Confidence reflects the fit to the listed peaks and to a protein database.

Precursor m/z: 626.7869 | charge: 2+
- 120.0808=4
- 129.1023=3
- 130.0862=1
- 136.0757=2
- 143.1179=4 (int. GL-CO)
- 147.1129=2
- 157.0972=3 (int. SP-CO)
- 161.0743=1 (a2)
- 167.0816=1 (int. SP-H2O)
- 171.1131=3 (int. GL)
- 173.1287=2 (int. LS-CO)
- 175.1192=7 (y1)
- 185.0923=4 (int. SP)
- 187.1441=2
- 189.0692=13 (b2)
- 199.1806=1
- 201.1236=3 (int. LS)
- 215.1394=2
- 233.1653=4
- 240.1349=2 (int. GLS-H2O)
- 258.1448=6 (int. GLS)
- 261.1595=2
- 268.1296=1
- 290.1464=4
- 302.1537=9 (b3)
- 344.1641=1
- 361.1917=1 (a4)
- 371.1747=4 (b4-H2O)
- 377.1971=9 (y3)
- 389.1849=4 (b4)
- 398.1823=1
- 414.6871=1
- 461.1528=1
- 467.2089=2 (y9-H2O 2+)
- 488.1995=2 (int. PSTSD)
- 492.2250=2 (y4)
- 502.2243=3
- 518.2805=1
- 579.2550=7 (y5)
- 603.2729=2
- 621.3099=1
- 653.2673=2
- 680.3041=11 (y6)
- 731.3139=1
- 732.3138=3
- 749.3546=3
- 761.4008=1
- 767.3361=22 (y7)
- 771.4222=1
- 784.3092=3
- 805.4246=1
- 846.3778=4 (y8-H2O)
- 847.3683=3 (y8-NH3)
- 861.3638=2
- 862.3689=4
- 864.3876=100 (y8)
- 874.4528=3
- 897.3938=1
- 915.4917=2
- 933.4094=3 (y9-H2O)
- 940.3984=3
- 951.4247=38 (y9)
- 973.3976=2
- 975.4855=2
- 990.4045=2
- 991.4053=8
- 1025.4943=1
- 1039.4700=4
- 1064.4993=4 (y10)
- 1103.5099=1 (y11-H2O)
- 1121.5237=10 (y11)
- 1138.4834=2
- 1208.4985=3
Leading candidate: MGLSPSTSDMAR [secure]
Elemental formula: C49H85N15O19S2 | Precursor mass error: +0.4 ppm | Share of listed intensity explained: 75% | Cleavages seen: 10 of 11 | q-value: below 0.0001 | From protein: Protein FAM136A (g.19859, A0A1B6FK19) | Position in protein: 94-105 | Order not fixed by the main ion series: M10-A11

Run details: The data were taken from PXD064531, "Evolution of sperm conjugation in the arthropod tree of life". Sample conditions: organism: Cuerna striata; material: spermatostyles (pooled from several males); extract: SDS-PAGE gel slice, in-gel tryptic digest; fraction: gel slice 4. Proteolytic enzyme: trypsin. Instrument: Orbitrap Fusion Lumos.